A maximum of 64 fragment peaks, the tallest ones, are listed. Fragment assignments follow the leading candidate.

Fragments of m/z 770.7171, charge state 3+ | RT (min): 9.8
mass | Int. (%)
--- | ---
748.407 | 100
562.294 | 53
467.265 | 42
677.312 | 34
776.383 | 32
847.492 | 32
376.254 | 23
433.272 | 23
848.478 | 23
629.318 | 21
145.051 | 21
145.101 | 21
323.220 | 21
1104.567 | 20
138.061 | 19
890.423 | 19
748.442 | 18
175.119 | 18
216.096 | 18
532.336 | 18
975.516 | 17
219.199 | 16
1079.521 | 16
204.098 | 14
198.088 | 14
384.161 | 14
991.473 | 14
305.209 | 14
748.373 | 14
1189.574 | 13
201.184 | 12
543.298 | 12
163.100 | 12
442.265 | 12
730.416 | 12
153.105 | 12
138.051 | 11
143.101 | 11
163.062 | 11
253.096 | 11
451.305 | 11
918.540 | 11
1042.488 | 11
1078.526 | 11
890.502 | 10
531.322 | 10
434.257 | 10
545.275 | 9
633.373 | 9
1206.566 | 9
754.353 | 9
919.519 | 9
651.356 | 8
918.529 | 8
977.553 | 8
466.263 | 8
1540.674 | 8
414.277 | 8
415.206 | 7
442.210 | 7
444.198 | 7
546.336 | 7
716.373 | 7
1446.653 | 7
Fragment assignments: 175.12: y(1) | 562.29: y(6) | 677.31: y(7) | 776.38: y(8) | 890.42: y(9) | 991.47: y(10) | 1078.53: y(11) | 1206.57: y(12) | 376.25: b(1) | 433.27: b(2) | 532.34: b(3) | 748.41: b(5) | 847.49: b(6) | 918.53: b(7) | 1104.57: b(9) | 545.28: y(6)-NH3 | 1446.65: y(15)-NH3 | 730.42: b(5)-H2O | 198.09: int(QS-H2O) | 216.10: int(QS) | 305.21: whole tag
Shortlist:
#1 (itraq8)-AGVTDVAGEQSTNVDGGTATR 0.99
Modified residues: an iTRAQ 8-plex tag on the N-terminus; Chemical formula: C86[13C]7H156N29[15N]O38; Calculated monoisotopic mass: 2309.1402 Da; Mass error: -4.6 ppm; Matched intensity: 47%; Protein match: Uncharacterized protein (Ahy_B04g071550, A0A444ZL28); Protein's organism: Arachis hypogaea; Neutral mass: 2309.129 Da

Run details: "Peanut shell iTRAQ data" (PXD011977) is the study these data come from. The origin of the sample is Arachis hypogaea. Enzymatic digestion was performed using trypsin. Mass spectrometer used: TripleTOF 5600.